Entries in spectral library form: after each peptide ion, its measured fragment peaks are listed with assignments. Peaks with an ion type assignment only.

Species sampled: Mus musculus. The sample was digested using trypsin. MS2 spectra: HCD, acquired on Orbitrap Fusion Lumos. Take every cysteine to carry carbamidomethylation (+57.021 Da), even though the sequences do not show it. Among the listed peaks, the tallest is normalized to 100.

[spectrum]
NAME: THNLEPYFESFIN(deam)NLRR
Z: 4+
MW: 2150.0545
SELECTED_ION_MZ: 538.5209
102.055  26 "imm E"
110.071  34 "imm H"
112.087  2 "imm R-17"
120.081  100 "imm F"
136.076  36 "imm Y"
175.119  27 "y_1"
207.113  5 "SF-28 internal"
227.102  6 "EP internal"
228.135  6 "NL internal"
233.129  19 "PY-28 internal"
235.107  2 "SF internal"
239.114  23 "b_2"
249.123  7 "FE-28 internal"
252.109  3 "HN internal"
261.122  7 "PY internal"
277.118  8 "FE internal"
279.676  13 "y_4^2+"
346.672  7 "b_6^2+"
353.158  14 "b_3"
357.177  2 "NLE internal"
393.734  3 "y_6^2+"
444.299  3 "y_3"
466.240  17 "b_4"
510.784  35 "y_8^2+"
558.347  3 "y_4"
566.300  6 "y_9-18^2+"
575.305  35 "y_9^2+"
577.270  6 "b_5-18"
595.280  30 "b_5"
648.839  58 "y_10^2+"
656.349  6 "y_5-17"
692.339  3 "b_6"
730.368  19 "y_11^2+"
778.901  17 "y_12^2+"
838.370  2 "b_7-17"
855.395  9 "b_7"
Certainty: probable, 95%